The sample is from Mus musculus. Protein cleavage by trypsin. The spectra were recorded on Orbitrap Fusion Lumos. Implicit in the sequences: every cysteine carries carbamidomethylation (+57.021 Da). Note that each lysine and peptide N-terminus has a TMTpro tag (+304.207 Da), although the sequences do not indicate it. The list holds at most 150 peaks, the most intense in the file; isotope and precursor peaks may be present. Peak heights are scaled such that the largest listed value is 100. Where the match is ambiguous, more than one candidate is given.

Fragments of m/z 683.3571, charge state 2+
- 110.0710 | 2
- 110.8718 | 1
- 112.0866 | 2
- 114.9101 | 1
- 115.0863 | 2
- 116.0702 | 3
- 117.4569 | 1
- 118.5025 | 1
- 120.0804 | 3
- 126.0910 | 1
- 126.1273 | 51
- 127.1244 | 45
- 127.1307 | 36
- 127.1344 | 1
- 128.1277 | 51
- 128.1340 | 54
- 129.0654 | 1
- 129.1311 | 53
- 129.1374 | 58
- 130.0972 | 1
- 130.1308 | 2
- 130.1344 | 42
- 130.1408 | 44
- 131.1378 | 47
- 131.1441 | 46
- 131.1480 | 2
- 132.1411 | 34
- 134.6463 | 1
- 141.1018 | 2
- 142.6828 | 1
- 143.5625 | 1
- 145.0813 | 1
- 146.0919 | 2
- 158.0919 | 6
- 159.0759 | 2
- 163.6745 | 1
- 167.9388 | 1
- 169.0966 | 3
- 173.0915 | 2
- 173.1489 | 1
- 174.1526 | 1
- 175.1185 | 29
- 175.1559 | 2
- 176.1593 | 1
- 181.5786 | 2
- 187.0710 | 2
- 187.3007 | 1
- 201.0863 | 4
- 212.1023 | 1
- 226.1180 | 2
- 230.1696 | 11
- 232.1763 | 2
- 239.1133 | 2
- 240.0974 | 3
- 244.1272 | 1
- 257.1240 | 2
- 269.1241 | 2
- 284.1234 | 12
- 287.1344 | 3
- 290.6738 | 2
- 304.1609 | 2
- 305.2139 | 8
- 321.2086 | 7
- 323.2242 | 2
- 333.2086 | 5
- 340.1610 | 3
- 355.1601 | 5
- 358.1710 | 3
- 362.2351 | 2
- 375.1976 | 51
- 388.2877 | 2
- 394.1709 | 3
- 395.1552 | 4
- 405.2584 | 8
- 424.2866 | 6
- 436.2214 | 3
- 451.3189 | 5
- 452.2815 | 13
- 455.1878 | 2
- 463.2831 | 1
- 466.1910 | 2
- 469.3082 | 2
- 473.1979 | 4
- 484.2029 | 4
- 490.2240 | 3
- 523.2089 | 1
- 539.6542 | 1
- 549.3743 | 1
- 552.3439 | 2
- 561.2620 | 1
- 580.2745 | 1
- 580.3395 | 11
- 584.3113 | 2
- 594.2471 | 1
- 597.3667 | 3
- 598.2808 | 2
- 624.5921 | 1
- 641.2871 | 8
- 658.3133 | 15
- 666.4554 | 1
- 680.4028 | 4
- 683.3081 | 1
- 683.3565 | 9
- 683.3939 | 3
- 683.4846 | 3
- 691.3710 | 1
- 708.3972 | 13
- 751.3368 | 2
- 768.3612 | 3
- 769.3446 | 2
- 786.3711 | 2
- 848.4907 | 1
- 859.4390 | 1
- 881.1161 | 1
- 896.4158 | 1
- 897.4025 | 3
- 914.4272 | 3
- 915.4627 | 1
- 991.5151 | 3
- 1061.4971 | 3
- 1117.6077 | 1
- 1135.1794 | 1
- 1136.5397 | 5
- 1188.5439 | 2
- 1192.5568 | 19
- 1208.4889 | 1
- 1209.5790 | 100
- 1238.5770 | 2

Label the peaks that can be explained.
112.0866 is immonium R-NH3; 120.0804 is immonium F; 126.1273 is tag reporter; 127.1244 is tag reporter; 127.1307 is tag reporter; 127.1344 is tag reporter; 128.1277 is tag reporter; 128.1340 is tag reporter; 129.1311 is tag reporter; 129.1374 is tag reporter; 130.1308 is tag reporter; 130.1344 is tag reporter; 130.1408 is tag reporter; 131.1378 is tag reporter; 131.1441 is tag reporter; 131.1480 is tag reporter; 132.1411 is tag reporter; 141.1018 is int. PA-CO; 158.0919 is y1-NH3; 159.0759 is int. AD-CO; 169.0966 is int. PA; 173.0915 is int. AE-CO; 175.1185 is y1; 187.0710 is int. AD; 201.0863 is int. AE; 226.1180 is int. QP; 257.1240 is int. QQ; 284.1234 is int. PAD; 287.1344 is y2-NH3; 304.1609 is y2; 305.2139 is tag ion; 355.1601 is int. PADA; 358.1710 is y3-NH3; 375.1976 is y3; 424.2866 is a1; 452.2815 is b1; 473.1979 is y4-NH3; 484.2029 is int. PADAE; 490.2240 is y4; 552.3439 is a2; 561.2620 is y5; 580.3395 is b2; 641.2871 is y6-NH3; 658.3133 is y6; 680.4028 is a3; 683.3565 is precursor++; 691.3710 is b3-NH3; 708.3972 is b3; 768.3612 is y7-H2O; 769.3446 is y7-NH3; 786.3711 is y7; 896.4158 is y8-H2O; 897.4025 is y8-NH3; 914.4272 is y8; 991.5151 is b6

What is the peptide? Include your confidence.
FQQPADAER
Certainty: 0.99

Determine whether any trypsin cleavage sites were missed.
No, none.

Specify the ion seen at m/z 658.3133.
That peak, m/z 658.3133, is y6: the last 6 residues (PADAER), charge 1+.

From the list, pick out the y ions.
y1, y2, y3, y4, y5, y6, y7 and y8.